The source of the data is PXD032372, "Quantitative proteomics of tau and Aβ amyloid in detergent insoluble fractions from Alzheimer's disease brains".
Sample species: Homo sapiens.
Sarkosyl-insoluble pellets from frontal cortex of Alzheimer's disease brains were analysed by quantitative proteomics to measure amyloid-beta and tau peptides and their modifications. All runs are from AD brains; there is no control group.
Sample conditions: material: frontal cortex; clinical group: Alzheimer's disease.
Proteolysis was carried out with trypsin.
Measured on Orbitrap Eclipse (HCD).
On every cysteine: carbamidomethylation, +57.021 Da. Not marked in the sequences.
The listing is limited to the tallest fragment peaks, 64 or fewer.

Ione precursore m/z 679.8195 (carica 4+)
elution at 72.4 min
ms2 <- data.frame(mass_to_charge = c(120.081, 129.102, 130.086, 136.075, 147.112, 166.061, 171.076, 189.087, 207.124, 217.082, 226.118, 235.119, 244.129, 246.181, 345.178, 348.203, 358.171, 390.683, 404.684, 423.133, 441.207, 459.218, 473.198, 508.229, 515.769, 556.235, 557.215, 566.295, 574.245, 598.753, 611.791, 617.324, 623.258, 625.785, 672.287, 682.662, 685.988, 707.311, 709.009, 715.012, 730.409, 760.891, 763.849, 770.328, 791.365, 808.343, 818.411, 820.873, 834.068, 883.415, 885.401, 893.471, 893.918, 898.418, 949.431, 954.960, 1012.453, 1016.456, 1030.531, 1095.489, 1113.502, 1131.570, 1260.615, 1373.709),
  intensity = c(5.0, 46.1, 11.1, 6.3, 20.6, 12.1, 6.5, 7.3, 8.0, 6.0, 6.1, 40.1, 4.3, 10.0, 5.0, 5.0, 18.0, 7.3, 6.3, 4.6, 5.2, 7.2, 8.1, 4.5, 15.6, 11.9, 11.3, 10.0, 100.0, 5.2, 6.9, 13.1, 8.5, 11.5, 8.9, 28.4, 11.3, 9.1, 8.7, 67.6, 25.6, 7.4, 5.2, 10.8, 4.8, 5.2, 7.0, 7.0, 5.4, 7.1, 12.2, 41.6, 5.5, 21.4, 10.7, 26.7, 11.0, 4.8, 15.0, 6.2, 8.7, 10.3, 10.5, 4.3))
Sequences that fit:
  TDKNDPHLCDFIETHYLNEQVK 0.99
Monoisotopic mass: 2715.2599 Da; Bond coverage: 17 of 21; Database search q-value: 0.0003; Precursor neutral mass: 2715.249 Da; Cleavage: one end was not made by the enzyme; Stretches of unproven order: T1-D2, C9-D10, N18-Q20
Fragment matches: 120.081 [imm. F], 129.102 [y1-H2O], 130.086 [y1-NH3], 136.075 [imm. Y], 147.112 [y1], 189.087 [a2], 207.124 [internal PH-CO], 217.082 [b2], 235.119 [internal PH], 244.129 [internal DK], 246.181 [y2], 345.178 [b3], 348.203 [internal PHL], 358.171 [internal DKN], 404.684 [b7²⁺], 423.133 [internal CDF], 441.207 [b4-H2O], 459.218 [b4], 473.198 [internal DKND], 508.229 [internal PHLC], 515.769 [y8²⁺], 556.235 [b5-H2O], 557.215 [b5-NH3], 566.295 [y9²⁺], 574.245 [b5], 598.753 [b10²⁺], 617.324 [y5], 623.258 [internal PHLCD], 672.287 [b11²⁺], 682.662 [y16³⁺], 715.012 [y17³⁺], 730.409 [y6], 760.891 [y12²⁺], 770.328 [internal PHLCDF], 791.365 [y19³⁺], 834.068 [y20³⁺], 893.471 [y7], 898.418 [y14²⁺], 954.960 [y15²⁺], 1030.531 [y8], 1131.570 [y9], 1260.615 [y10], 1373.709 [y11]